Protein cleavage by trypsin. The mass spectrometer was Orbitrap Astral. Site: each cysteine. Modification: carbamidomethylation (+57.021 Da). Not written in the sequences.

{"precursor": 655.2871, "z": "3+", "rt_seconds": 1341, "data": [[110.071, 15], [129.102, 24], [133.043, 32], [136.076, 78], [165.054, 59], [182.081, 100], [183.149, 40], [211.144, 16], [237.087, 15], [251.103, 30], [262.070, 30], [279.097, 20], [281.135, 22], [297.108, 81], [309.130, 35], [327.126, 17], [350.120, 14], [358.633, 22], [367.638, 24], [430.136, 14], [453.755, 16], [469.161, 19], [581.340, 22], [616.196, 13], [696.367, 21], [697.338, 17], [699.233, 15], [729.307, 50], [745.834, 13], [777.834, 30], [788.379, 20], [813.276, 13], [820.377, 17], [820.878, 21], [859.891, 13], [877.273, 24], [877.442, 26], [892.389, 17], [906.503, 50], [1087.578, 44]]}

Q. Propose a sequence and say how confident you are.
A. GGGHCM(ox)TCPIVRDPIDY (99%)

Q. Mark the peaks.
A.
- y1+, 182.081
- y2+, 297.108
- y7+, 877.442
- y9+, 1087.578
- b4+, 309.130
- b5+, 469.161
- b6+, 616.196
- b8+, 877.273
- b13++, 729.307
- b14++, 777.834
- y2-H2O+, 279.097
- b7-H2O+, 699.233
- b7-H2O++, 350.120
- b8-CH4SO+, 813.276
- b8-H2O++, 430.136
- a4+, 281.135
- internal-PI-CO, 183.149
- internal-PI, 211.144
- internal-PIVRD, 581.340
- Imm-H, 110.071
- Imm-C(cam), 133.043
- Imm-Y, 136.076